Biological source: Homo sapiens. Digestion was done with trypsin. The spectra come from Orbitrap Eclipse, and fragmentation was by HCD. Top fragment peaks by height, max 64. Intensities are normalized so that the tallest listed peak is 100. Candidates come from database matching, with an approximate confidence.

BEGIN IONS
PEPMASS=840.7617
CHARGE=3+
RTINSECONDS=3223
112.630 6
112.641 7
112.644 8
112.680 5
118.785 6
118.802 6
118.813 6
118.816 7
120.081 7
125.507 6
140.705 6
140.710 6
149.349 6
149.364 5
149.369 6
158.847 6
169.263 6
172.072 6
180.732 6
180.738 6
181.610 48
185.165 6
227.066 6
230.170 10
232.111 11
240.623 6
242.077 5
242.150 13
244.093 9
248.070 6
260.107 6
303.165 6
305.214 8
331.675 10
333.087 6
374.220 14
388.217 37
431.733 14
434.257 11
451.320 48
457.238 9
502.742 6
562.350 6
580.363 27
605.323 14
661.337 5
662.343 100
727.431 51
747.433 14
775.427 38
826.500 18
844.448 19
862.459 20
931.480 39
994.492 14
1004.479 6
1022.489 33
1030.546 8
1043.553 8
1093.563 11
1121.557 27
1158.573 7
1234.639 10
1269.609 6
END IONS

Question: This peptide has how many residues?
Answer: The peptide is 18 residues long.

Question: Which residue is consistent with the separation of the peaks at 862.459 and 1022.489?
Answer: The gap is 160.030, which matches cysteine (C) with carbamidomethylation, residue mass 160.031.

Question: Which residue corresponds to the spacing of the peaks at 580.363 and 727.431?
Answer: The step is 147.068; phenylalanine (F) has residue mass 147.068 and matches it.

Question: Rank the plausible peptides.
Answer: [TMTpro]-EGGGGISC[Carbamidomethyl]VLQDGC[Carbamidomethyl]VFEK[TMTpro] (confidence 99%)

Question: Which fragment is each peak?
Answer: 451.320: y1 | 580.363: y2 | 727.431: y3 | 826.500: y4 | 1043.553: y6 | 1158.573: y7 | 434.257: b1 | 605.323: b4 | 662.343: b5 | 775.427: b6 | 862.459: b7 | 1022.489: b8 | 1121.557: b9 | 1234.639: b10 | 562.350: y2-H2O | 1269.609: y8-NH3 | 844.448: b7-H2O | 1004.479: b8-H2O | 747.433: a6 | 994.492: a8 | 1093.563: a9 | 172.072: internal GGG | 232.111: internal C[Carbamidomethyl]V-CO | 242.150: internal LQ | 244.093: internal QD | 248.070: internal SC[Carbamidomethyl] | 260.107: internal C[Carbamidomethyl]V | 333.087: internal DGC[Carbamidomethyl] | 120.081: imm(F) | 305.214: cleaved tag

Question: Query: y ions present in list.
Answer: y1, y2, y3, y4, y6 and y7.

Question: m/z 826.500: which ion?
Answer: m/z 826.500 represents y4, namely the last 4 residues (VFEK), charge 1+.